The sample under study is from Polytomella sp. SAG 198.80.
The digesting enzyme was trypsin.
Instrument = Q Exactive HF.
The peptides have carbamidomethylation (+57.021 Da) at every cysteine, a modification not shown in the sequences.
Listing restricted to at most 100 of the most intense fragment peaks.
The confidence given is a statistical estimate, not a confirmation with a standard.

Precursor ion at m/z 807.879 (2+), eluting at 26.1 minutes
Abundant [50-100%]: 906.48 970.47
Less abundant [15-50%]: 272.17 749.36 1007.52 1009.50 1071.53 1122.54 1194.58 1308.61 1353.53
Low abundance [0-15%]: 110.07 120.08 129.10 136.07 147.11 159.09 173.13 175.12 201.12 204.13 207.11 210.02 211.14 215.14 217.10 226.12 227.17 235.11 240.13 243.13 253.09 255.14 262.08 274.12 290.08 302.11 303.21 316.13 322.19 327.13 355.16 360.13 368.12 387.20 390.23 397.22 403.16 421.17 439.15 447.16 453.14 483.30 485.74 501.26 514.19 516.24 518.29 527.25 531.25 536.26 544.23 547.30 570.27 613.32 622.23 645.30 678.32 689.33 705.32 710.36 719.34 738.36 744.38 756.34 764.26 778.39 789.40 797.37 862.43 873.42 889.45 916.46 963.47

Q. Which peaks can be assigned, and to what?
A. [(147.11, "y1 +K"), (204.13, "y2 +G"), (390.23, "y4 +SV"), (518.29, "y5 +Q"), (678.32, "y6 +C"), (749.36, "y7 +A"), (1009.50, "y9 +FL"), (1194.58, "y11 +GQ"), (235.11, "b2 +FS"), (421.17, "b4 +AD"), (129.10, "y1-H2O"), (501.26, "y5-NH3"), (217.10, "b2-H2O"), (403.16, "b4-H2O"), (207.11, "a2"), (120.08, "F immonium")]

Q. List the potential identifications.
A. FSADGQFLACQSVGK, 99%